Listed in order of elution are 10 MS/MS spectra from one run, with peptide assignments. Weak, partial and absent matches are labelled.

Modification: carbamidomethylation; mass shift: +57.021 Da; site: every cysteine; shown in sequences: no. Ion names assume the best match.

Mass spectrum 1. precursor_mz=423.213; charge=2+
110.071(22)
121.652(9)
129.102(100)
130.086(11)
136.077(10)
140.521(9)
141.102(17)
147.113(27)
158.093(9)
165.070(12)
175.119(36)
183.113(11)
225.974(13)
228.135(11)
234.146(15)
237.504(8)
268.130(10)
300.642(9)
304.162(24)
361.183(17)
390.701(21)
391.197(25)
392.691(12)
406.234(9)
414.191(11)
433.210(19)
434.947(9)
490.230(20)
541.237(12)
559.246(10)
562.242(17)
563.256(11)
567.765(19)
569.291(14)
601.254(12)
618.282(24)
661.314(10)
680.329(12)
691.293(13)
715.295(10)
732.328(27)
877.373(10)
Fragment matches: none made
Potential peptides: unidentified

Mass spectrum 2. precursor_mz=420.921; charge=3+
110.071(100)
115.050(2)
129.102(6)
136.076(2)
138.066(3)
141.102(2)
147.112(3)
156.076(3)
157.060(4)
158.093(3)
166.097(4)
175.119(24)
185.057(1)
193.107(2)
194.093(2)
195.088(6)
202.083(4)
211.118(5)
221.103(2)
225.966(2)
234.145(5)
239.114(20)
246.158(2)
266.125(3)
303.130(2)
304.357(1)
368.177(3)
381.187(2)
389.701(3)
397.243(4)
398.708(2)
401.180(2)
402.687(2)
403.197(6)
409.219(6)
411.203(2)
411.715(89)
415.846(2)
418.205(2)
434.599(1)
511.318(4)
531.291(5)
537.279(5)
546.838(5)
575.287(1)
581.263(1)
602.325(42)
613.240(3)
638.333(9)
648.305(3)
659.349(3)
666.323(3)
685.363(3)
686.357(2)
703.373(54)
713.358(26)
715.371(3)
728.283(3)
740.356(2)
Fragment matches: none made
Potential peptides: no confident match
Seems to contain ions of: HTALQDR [z=2] - y1 175.119, b2 239.114, y3 418.205, y4 531.291, y5 602.325, b6 666.323, y6 703.373

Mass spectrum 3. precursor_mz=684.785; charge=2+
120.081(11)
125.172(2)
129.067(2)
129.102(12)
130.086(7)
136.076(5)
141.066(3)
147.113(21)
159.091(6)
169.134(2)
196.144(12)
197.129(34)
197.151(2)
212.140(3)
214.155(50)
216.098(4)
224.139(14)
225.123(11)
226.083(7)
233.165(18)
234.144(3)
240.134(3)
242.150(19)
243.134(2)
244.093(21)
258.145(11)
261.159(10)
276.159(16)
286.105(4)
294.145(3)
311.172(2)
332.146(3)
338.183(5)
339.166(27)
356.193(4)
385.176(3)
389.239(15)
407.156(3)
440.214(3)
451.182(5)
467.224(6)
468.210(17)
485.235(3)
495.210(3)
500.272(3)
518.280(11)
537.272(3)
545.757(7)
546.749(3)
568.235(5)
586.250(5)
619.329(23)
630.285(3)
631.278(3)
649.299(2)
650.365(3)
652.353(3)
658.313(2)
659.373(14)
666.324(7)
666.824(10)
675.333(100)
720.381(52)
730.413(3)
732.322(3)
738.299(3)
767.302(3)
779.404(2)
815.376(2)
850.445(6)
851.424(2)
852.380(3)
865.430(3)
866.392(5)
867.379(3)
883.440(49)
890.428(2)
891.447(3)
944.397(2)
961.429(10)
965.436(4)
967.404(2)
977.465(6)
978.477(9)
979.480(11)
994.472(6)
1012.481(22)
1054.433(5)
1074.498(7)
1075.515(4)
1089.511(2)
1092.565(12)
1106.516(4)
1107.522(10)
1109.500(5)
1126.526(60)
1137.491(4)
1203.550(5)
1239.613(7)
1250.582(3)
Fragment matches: none made
Potential peptides: unknown
Seems to contain ions of: QLNEYTTEIEK [z=2] - y1 147.113, b2 242.150, b3 356.193, y3 389.239, b4 485.235, y4 518.280, y5 619.329, y6 720.381, y7 883.440, y8 1012.481, y9 1126.526, y10 1239.613

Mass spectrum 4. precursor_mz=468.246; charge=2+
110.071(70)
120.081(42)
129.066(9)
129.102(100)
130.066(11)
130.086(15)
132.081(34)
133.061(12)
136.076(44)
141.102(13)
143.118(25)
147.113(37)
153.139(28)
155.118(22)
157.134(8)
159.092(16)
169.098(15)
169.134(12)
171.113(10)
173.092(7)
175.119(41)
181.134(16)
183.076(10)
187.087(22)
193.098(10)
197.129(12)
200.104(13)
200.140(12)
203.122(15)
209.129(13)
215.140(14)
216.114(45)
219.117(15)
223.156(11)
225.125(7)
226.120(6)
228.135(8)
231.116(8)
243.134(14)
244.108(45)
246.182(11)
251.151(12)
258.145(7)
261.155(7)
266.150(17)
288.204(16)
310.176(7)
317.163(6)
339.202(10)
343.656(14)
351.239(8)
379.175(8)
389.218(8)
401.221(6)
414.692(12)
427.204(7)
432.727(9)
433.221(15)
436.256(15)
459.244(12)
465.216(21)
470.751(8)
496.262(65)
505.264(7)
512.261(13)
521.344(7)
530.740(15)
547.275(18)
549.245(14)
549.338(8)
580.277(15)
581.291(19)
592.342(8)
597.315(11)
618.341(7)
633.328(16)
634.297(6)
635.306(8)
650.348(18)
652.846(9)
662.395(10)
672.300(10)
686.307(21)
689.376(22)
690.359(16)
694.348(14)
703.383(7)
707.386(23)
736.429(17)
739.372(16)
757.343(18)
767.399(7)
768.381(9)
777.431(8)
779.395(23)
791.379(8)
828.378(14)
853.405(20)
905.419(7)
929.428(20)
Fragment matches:
120.081,immonium F
129.102,y1-H2O
130.086,y1-NH3
147.113,y1
225.125,b2-NH3
246.182,y2
389.218,b3
459.244,precursor-H2O(2+)
547.275,y5
672.300,b6-H2O
694.348,y6
Potential peptides:
- QLFGEDVK, probability 0.60
Probably mixed in: GWVMTAAHCVDR [z=3] - y1 175.119, b2 244.108, y4 549.245, y5 686.307, y6 757.343, y7 828.378, y8 929.428

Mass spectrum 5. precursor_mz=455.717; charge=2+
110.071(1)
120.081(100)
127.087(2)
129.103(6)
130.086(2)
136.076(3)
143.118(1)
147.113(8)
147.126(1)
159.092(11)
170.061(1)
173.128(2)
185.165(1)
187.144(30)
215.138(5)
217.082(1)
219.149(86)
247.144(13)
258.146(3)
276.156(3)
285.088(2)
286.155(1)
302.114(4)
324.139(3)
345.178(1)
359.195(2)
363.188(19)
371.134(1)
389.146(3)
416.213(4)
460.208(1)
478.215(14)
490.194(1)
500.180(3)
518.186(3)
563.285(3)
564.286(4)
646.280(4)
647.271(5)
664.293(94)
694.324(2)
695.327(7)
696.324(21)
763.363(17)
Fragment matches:
120.081,immonium F
129.103,y1-H2O
130.086,y1-NH3
147.113,y1
159.092,immonium W
217.082,internal-SE
219.149,a2
247.144,b2
258.146,y2-H2O
276.156,y2
286.155,internal-VW
302.114,internal-WD
324.139,y5-NH3(2+)
345.178,y3-H2O
363.188,y3
371.134,internal-WDS-H2O
389.146,internal-WDS
460.208,y4-H2O
478.215,y4
518.186,internal-WDSE
646.280,y5-H2O
647.271,y5-NH3
664.293,y5
763.363,y6
Potential peptides:
- FVWDSEK, probability 0.99
Modifications: none
Bonds covered: 6 of 6
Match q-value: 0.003

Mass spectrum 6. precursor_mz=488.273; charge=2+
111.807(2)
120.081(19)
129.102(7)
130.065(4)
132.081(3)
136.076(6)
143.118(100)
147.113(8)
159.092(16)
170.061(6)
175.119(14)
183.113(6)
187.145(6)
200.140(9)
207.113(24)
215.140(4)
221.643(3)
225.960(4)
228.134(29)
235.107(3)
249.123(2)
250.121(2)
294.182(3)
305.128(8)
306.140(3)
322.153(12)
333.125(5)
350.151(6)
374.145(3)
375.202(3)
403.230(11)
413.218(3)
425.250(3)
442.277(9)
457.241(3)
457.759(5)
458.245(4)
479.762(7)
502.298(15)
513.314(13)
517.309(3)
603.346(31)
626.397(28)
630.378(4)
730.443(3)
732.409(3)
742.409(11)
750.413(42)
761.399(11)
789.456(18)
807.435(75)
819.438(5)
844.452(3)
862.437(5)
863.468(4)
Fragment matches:
136.076,immonium Y
159.092,immonium W
175.119,y1
221.643,y4(2+)
322.153,a2
350.151,b2
425.250,y4-NH3
442.277,y4
479.762,precursor-NH3(2+)
513.314,y5
626.397,y6
789.456,y7
Potential peptides:
- WYIAPGIR, probability 0.90
Modifications: none
Bonds covered: 5 of 7
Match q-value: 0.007

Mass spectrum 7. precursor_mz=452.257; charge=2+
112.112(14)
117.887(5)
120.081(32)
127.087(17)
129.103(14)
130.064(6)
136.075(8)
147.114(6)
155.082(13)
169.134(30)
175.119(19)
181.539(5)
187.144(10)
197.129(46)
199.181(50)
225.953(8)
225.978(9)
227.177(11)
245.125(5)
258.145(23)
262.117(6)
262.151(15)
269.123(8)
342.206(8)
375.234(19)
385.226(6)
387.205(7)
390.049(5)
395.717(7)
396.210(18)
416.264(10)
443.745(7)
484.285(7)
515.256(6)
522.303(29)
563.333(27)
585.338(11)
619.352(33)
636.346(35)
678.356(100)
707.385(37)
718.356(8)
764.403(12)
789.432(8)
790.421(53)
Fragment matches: none made
Potential peptides: no peptide assigned

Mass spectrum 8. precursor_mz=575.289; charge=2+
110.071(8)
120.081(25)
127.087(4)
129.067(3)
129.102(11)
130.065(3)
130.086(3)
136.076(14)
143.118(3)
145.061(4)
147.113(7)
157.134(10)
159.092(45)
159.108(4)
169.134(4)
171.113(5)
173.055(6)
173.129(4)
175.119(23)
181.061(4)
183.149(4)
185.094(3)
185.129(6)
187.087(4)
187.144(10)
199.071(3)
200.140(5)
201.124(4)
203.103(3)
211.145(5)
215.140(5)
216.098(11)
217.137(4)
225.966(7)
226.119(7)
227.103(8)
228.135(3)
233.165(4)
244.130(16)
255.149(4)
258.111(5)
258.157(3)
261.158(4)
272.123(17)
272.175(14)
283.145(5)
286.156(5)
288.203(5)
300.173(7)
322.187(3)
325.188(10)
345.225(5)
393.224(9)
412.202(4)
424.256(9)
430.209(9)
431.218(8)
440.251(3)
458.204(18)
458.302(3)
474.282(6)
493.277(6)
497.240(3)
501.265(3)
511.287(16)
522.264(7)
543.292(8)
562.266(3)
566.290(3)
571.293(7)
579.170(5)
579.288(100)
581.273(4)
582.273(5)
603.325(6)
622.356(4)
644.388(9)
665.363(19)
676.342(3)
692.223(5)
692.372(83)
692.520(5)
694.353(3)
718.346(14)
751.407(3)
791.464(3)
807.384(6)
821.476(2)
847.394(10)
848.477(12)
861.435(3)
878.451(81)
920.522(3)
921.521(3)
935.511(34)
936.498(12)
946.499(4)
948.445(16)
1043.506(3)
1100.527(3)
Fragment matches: none made
Potential peptides: no peptide assigned

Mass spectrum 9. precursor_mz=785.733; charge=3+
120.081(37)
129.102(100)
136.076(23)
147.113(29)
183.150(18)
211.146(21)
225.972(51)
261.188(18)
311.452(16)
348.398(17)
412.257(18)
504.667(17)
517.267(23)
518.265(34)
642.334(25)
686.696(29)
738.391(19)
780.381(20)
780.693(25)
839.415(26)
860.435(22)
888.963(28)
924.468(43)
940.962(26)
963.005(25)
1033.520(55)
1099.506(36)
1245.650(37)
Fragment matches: none made
Potential peptides: none found

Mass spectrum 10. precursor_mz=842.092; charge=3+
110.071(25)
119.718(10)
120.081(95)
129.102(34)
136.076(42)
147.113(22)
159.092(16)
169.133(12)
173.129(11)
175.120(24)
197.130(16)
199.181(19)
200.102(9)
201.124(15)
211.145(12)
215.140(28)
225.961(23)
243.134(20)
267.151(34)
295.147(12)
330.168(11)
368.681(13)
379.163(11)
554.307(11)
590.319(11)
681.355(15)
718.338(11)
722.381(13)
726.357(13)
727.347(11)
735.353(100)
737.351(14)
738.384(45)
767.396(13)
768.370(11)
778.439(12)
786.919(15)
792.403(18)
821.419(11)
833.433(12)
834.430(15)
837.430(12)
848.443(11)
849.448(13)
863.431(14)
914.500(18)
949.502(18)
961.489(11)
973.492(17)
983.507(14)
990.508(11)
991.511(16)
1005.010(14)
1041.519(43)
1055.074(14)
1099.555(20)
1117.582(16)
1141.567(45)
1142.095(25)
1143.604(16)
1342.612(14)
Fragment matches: none made
Potential peptides: no reliable match

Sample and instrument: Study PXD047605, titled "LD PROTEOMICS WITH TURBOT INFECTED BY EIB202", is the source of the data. Taxon: Scophthalmus maximus. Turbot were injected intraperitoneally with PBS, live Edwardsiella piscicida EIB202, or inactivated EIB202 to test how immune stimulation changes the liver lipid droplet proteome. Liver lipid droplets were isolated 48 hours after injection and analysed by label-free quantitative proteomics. Liver homogenised in sucrose buffer, lipid droplets purified by ultracentrifugation and washing, proteins extracted; 4D label-free LC-MS/MS on Q Exactive HF. Conditions of this sample: material: liver lipid droplets; time: 48 hours post-injection; treatment: PBS injection (control). Cleavage enzyme: trypsin. Acquired on Q Exactive HF with HCD.